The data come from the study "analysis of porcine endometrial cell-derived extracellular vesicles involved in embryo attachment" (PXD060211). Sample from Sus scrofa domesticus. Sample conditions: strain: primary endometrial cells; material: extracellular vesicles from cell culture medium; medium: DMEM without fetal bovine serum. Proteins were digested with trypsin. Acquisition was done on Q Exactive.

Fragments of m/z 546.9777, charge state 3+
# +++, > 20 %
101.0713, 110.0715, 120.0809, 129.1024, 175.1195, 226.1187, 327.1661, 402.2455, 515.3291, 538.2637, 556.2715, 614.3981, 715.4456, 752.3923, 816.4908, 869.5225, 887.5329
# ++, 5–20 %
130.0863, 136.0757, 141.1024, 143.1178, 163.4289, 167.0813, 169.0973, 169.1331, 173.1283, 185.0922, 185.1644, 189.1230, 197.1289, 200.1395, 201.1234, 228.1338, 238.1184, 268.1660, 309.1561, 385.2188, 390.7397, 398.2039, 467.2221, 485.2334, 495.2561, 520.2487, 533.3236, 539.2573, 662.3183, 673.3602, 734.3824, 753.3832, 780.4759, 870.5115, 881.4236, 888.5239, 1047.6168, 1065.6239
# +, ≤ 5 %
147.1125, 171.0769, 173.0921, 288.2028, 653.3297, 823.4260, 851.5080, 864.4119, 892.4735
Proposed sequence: APQTSAPVATTVINIR
Chance of being right: 99%
PTMs: none; Chemical formula: C71H123N21O23; Intensity explained: 73%; Backbone bonds with an ion: 13 of 15; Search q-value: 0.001; From protein: Interferon induced transmembrane protein 3 (IFITM3, A0A0B8RSR9); Taxon: Sus scrofa; Observed mass: 1637.911 Da; Peptide ends: one end was not made by the enzyme
Fragment ions:
immonium Q 101.07
a2 141.10
b2 169.10
PV-28 internal 169.13
AT internal 173.09
TV-28 internal 173.13
y1 175.12
PV internal 197.13
IN-28 internal 200.14
TV internal 201.12
PQ internal 226.12
IN internal 228.13
APV internal 268.17
y2 288.20
PQT-18 internal 309.16
PQT internal 327.17
y3-17 385.22
b4 398.20
y3 402.25
b5-18 467.22
b5 485.23
y4 515.33
y10-18^2 533.32
b6-18 538.26
b6 556.27
y5 614.40
b7 653.33
y6 715.45
b8-18 734.38
b8 752.39
y7 816.49
b9 823.43
y8-18 869.52
y8-17 870.51
y8 887.53